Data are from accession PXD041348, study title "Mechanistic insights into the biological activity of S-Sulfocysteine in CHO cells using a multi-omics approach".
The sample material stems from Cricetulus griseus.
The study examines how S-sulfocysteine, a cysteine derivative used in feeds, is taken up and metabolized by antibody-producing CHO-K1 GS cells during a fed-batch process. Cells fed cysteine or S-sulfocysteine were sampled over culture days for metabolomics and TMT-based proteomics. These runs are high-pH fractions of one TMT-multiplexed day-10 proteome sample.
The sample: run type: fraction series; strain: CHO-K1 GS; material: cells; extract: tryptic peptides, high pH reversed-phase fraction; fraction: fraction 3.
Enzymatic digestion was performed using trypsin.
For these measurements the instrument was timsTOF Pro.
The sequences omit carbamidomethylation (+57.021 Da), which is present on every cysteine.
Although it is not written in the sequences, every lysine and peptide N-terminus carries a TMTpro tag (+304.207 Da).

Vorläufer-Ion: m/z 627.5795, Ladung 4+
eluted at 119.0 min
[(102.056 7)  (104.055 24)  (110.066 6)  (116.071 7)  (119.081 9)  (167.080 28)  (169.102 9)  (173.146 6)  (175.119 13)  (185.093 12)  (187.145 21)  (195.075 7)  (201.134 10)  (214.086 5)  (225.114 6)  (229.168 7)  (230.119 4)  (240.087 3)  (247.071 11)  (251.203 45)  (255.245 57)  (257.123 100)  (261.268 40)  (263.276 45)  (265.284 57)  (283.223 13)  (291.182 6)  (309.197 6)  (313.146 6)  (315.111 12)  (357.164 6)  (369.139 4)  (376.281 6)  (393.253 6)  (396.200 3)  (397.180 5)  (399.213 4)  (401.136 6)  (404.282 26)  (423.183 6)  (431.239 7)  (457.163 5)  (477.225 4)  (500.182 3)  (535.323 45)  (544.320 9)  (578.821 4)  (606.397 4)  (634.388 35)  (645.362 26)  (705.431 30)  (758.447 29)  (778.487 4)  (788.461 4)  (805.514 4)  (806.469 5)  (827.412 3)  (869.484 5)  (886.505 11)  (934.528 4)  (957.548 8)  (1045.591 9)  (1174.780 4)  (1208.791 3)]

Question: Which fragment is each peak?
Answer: 175.119 [y1 +R], 431.239 [y3 +QQ], 544.320 [y4 +L], 645.362 [y5 +T], 758.447 [y6 +L], 886.505 [y7 +Q], 957.548 [y8 +A], 404.282 [b1 +V], 535.323 [b2 +M], 634.388 [b3 +V], 705.431 [b4 +A], 806.469 [b5 +T], 934.528 [b6 +Q], 869.484 [y7-NH3], 788.461 [b5-H2O], 376.281 [a1], 606.397 [a3], 102.056 [imm. E], 104.055 [imm. M]

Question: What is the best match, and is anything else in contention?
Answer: VMVATQQEMNNAQLTLQQR
Est. probability: 0.99
Not ruled out: n/a

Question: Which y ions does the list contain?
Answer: y1, y3, y4, y5, y6, y7 and y8.

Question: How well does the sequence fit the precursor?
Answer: The calculated value is m/z 627.5812, and the resulting error is -2.7 ppm.

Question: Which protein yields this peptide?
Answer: NADH dehydrogenase [ubiquinone] 1 beta subcomplex subunit 7 (Ndufb7, G3HD23), residues 38 to 56.